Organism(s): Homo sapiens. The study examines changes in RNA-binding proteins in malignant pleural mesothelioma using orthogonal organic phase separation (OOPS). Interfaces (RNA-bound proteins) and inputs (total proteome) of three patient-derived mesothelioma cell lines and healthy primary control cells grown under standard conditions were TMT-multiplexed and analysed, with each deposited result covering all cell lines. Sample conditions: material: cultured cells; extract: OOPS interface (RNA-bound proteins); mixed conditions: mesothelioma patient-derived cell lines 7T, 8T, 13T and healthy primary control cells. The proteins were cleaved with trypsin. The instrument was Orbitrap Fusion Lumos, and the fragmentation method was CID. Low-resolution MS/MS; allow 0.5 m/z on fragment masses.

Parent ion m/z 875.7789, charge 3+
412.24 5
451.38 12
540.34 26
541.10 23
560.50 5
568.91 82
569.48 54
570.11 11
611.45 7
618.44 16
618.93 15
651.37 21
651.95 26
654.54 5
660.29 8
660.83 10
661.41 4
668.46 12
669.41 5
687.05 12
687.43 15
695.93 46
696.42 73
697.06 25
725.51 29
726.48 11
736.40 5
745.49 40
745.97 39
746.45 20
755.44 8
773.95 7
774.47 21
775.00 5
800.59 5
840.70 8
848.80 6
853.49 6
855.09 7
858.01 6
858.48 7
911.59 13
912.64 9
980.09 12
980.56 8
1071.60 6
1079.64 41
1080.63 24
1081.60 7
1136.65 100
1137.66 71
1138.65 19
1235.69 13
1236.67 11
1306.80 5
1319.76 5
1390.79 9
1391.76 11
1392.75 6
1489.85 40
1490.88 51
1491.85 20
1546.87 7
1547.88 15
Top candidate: (tmtpro)-TYSVGVC(cam)TFAVGPEQGGC(cam)K(tmtpro)
Match probability: 99%
Next best: none
Molecular formula: C102[13C]14H183N25[15N]4O35S2 | Mass error: -2.9 ppm | Backbone bonds with an ion: 13 of 18 | Protein match: Cation-independent mannose-6-phosphate receptor (IGF2R, P11717) | Organism: Homo sapiens | Residues whose order the peaks leave open: T1-Y2, S3-V4, G5-V6, T8-F9, P13-E14
Peak identities:
412.24 5 ?
451.38 12 y1
540.34 26 y7++
541.10 23 ?
560.50 5 ?
568.91 82 y8++
569.48 54 b2
570.11 11 ?
611.45 7 y2
618.44 16 y9++
618.93 15 ?
651.37 21 b9-H2O++ or y3-NH3
651.95 26 ?
654.54 5 ?
660.29 8 ?
660.83 10 b9++
661.41 4 ?
668.46 12 y3
669.41 5 y3 iso1
687.05 12 b10-H2O++
687.43 15 ?
695.93 46 b10++
696.42 73 ?
697.06 25 ?
725.51 29 y4
726.48 11 y4 iso1
736.40 5 b11-H2O++
745.49 40 b11++
745.97 39 ?
746.45 20 ?
755.44 8 b4
773.95 7 b12++
774.47 21 ?
775.00 5 ?
800.59 5 ?
840.70 8 ?
848.80 6 ?
853.49 6 y5
855.09 7 ?
858.01 6 y13++
858.48 7 ?
911.59 13 b6
912.64 9 b6 iso1
980.09 12 ?
980.56 8 ?
1071.60 6 b7
1079.64 41 y7
1080.63 24 y7 iso1
1081.60 7 ?
1136.65 100 y8
1137.66 71 y8 iso1
1138.65 19 ?
1235.69 13 y9
1236.67 11 y9 iso1
1306.80 5 y10
1319.76 5 b9
1390.79 9 b10
1391.76 11 ?
1392.75 6 ?
1489.85 40 b11
1490.88 51 ?
1491.85 20 ?
1546.87 7 b12
1547.88 15 ?